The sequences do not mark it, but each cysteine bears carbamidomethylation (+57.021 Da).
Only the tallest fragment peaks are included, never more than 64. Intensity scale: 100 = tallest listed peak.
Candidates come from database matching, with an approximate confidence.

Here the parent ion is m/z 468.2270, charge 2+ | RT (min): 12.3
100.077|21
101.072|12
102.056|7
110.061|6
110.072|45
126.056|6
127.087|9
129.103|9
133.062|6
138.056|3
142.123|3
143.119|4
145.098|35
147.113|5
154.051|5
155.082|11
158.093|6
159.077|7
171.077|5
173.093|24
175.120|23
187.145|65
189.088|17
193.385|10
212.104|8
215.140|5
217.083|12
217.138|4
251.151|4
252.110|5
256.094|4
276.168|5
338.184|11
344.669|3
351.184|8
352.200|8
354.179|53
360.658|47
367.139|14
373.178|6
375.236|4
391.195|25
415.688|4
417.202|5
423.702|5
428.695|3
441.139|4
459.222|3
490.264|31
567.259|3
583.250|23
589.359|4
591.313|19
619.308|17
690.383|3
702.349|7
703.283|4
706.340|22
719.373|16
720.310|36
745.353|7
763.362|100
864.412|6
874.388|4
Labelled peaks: y1 = 175.12 | y3 = 391.20 | y4 = 490.26 | y5 = 619.31 | y6 = 706.34 | y7 = 763.36 | y8 = 864.41 | b2 = 173.09 | y1-NH3 = 158.09 | y6-H2O++ = 344.67 | y7-H2O = 745.35 | y8-H2O++ = 423.70 | b2-H2O = 155.08 | b3-H2O = 212.10 | a2 = 145.10 | p-H2O++ = 459.22 | E immonium = 102.06
Peptide: ATGSEVSQ(+0.98)R
Posterior probability: 0.99
Other contenders: none
Calculated monoisotopic mass: 934.4356 Da; Error: +4.1 ppm; Explained intensity: 37%; Species: Homo sapiens; Measured neutral mass: 934.439 Da

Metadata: The biological material was derived from Homo sapiens. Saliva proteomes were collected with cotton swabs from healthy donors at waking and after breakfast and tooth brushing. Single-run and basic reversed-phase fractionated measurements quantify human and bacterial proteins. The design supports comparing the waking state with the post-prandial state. Experimental condition: material: saliva; clinical group: healthy. The protease here was trypsin. Acquired with HCD fragmentation.